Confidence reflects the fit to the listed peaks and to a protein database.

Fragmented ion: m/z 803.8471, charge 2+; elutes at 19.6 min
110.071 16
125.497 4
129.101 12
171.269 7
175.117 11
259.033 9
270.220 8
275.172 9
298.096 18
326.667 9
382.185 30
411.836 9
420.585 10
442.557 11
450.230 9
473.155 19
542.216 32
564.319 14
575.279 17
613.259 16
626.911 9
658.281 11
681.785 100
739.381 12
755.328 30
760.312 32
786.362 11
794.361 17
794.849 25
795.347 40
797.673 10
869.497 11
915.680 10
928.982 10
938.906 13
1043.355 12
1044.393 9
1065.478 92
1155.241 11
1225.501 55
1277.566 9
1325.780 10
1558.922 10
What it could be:
1. PFHC[Carbamidomethyl]PEC[Carbamidomethyl]DKNFR - 99%
Mods: carbamidomethylation on C4 and carbamidomethylation on C7; Molecular formula: C69H99N21O20S2; Calculated monoisotopic mass: 1605.6817 Da; Bonds covered: 6 of 11; Measured neutral mass: 1605.680 Da; Residues whose order the peaks leave open: P5-D8, K9-F11
Peak labels: 681.785 [y10++], 1065.478 [y8], 1225.501 [y9], 795.347 [p-NH3++], 542.216 [b4], 755.328 [y11++], 382.185 [b3], 794.849 [p-H2O++], 298.096 [int. HC[Carbamidomethyl]], 110.071 [imm. H], 613.259 [y9++], 564.319 [y4], 1043.355 [b8], 175.117 [y1]

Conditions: Conditions of this sample: run type: standard. Dissociation method: HCD. Sample: chemically synthesised peptides.